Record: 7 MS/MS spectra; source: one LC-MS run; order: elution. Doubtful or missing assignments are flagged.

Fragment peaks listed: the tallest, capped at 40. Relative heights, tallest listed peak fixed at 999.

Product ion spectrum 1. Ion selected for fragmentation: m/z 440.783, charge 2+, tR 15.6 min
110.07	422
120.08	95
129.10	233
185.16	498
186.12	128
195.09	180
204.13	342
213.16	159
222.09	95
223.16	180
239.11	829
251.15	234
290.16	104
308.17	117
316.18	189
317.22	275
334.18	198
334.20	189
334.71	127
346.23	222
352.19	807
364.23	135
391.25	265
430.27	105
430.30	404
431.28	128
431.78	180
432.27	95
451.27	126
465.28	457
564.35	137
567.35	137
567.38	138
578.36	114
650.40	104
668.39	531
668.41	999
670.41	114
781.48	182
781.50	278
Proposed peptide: none found

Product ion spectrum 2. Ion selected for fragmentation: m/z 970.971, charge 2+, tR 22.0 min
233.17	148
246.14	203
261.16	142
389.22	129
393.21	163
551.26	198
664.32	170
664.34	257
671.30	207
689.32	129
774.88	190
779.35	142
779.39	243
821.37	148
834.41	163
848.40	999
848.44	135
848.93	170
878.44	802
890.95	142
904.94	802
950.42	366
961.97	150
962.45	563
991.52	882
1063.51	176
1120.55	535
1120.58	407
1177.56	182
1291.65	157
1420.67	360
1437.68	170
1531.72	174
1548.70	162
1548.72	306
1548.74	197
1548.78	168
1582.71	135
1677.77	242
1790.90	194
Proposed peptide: no peptide assigned

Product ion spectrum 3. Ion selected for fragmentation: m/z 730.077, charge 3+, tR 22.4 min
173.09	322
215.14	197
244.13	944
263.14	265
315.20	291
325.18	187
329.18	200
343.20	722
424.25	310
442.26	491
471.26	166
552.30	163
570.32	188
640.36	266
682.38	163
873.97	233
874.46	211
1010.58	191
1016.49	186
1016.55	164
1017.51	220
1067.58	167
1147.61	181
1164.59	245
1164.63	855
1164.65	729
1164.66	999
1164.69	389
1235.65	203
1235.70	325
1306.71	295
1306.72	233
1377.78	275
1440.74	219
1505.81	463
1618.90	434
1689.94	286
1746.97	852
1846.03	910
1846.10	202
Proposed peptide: no reliable match

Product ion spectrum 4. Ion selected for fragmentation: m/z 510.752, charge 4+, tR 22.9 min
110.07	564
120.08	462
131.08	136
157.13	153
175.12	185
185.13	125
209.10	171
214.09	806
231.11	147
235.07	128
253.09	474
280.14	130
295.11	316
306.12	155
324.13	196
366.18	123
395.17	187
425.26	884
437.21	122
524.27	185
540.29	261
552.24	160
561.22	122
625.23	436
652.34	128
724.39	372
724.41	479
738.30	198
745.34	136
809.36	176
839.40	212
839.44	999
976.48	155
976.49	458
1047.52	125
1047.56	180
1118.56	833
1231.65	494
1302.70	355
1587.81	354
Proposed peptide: not identified

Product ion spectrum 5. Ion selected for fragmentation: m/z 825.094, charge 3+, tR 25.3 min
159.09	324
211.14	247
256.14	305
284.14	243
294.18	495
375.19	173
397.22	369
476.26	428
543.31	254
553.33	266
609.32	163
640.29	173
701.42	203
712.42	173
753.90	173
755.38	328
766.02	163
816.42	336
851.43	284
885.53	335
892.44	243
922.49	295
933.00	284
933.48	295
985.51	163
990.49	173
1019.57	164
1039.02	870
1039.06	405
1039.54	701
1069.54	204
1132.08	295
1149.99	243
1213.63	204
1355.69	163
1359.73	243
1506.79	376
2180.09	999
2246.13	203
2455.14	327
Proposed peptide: LPWPDGTTVFELDRPQVLDFK, probability 90%
Molecular formula: C116H173N27O33
Calculated monoisotopic mass: 2472.2689 Da
Backbone bonds with an ion: 7 of 20
Peak labels:
2180.09 → b19
1039.02 → y18^2+
294.18 → y2
476.26 → b4-H2O
1506.79 → y12
397.22 → b3
256.14 → internal PW-CO
1132.08 → y19^2+
933.00 → y16^2+
211.14 → b2
284.14 → internal PW
1359.73 → y11
1213.63 → y10-NH3
2246.13 → y19-NH3
753.90 → y12^2+
990.49 → y17^2+
609.32 → b5

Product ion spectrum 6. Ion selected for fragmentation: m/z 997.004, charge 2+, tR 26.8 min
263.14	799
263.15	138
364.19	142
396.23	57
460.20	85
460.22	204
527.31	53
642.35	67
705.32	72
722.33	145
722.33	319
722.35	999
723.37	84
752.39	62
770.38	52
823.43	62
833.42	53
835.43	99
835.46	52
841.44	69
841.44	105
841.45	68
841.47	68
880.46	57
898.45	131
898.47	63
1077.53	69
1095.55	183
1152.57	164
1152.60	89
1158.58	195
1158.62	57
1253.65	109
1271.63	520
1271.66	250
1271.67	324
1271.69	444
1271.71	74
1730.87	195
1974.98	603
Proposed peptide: none found

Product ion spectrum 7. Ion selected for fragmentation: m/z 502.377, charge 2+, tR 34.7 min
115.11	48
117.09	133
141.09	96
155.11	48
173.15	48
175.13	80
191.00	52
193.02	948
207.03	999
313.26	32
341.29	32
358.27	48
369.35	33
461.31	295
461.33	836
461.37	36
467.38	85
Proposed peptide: unassigned

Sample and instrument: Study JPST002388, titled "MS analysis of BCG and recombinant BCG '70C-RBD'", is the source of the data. The study checks expression of a recombinant fusion protein (MPB70 C-terminal region with the SARS-CoV-2 spike receptor-binding domain) in Mycobacterium bovis BCG. Culture filtrate and cell lysate of parental BCG and recombinant BCG 70C-RBD were separated by SDS-PAGE, and bands near 40 and 60 kDa were analysed by LC-MS/MS. Conditions of this sample: organism: Mycobacterium bovis BCG; medium: Sauton medium; extract: SDS-PAGE gel band, in-gel trypsin digest. The enzyme used for digestion was trypsin. The peptides were measured on TripleTOF 5600.